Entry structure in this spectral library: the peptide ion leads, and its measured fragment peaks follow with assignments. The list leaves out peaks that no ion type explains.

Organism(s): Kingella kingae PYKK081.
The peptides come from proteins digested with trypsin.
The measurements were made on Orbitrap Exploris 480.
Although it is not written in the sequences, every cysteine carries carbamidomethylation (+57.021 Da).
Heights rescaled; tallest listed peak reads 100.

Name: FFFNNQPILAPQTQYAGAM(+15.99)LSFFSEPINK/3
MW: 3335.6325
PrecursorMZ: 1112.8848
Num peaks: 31
120.08 15 Imm-F
183.15 11 internal-PI-28
211.14 7 internal-PI
226.12 25 internal-QP
261.16 31 y2
267.15 10 a2
295.14 10 b2
309.15 10 internal-PQT-18
324.23 9 internal-PIL
327.17 12 internal-PQT
471.29 100 y4
504.22 8 internal-FNNQ
600.33 7 y5
618.29 10 internal-PQTQY
670.30 19 b5
687.37 24 y6
781.33 22 b6-17
798.36 30 b6
834.44 22 y7
981.51 26 y8
1068.54 38 y9
1121.58 8 b9
1175.59 14 b10-17
1181.63 10 y10
1192.61 26 b10
1328.66 11 y11
1392.73 16 y13-64
1456.73 15 y13
1457.72 19 y13 iso1
1527.76 21 y14
2145.04 19 y19
Certainty: 0.99

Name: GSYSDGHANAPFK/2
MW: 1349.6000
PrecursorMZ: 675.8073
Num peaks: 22
129.10 23 y1-18
130.09 15 y1-17
136.08 100 Imm-Y
147.11 26 y1
217.13 10 internal-PF-28
245.13 10 internal-PF
290.11 17 b3-18
294.18 12 y2
391.24 35 y3
394.19 7 internal-HANA
421.22 6 y8^2+
462.27 12 y4
576.32 20 y5
647.35 36 y6
667.30 11 precursor-17^2+
775.29 7 b8
784.41 14 y7
841.43 26 y8
956.46 18 y9
960.38 21 b10
1043.49 62 y10
1206.56 16 y11
Certainty: 0.99